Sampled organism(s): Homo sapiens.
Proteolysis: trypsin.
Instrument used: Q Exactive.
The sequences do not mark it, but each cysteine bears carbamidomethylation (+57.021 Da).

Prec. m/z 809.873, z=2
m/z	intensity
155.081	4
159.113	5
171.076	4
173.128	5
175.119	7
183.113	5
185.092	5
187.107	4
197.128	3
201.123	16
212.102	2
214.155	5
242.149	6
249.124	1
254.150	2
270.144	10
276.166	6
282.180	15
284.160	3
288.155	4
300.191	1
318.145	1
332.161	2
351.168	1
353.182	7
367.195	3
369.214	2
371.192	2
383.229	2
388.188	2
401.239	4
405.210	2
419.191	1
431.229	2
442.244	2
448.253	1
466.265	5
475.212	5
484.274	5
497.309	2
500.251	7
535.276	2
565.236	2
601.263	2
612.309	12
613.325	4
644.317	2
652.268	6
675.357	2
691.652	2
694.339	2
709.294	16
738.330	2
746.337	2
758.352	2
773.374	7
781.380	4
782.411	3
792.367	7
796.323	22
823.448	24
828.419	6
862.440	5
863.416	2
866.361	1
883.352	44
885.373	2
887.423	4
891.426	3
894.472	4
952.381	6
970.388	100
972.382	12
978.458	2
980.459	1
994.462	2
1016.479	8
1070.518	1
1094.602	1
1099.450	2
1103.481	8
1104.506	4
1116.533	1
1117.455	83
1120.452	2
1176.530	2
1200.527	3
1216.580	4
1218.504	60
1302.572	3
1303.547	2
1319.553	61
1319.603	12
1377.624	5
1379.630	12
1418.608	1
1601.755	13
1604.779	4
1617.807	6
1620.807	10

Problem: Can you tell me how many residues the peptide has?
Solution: The peptide has 15 residues.

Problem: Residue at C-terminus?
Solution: R = arginine.

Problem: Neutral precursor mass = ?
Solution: 1617.731 Da, which is the difference m/z − 1.00728 multiplied by 2.

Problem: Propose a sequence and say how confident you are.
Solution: LSVTTFSSSGSCETR (99%)

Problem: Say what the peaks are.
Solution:
| m/z | ion |
|---|---|
| 970.388 | y9 |
| 1117.455 | y10 |
| 1319.553 | y12 |
| 1218.504 | y11 |
| 883.352 | y8 |
| 796.323 | y7 |
| 201.123 | b2 |
| 709.294 | y6 |
| 282.180 | b3-H2O |
| 270.144 | internal-SVT-H2O |
| 175.119 | y1 |
| 276.166 | y2 |
| 952.381 | y9-H2O |
| 652.268 | y5 |
| 183.113 | b2-H2O |
| 484.274 | b5-H2O |
| 173.128 | a2 |
| 159.113 | internal-SV-CO |
| 187.107 | internal-SV |
| 401.239 | b4 |
| 288.155 | internal-SVT |
| 383.229 | b4-H2O |
| 1099.450 | y10-H2O |
| 565.236 | y4 |
| 405.210 | y3 |
| 300.191 | b3 |
| 1418.608 | y13 |
| 249.124 | internal-TF |

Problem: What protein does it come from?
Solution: Receptor-type tyrosine-protein phosphatase O (PTPRO, Q16827), residues 396 to 410.

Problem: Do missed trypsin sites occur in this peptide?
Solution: It has none.

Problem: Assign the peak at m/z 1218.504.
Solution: m/z: 1218.504 | Ion: y11 | Description: the last 11 residues (TFSSSGSCETR), charge 1+

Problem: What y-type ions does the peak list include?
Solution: y1, y2, y3, y4, y5, y6, y7, y8, y9, y10, y11, y12 and y13.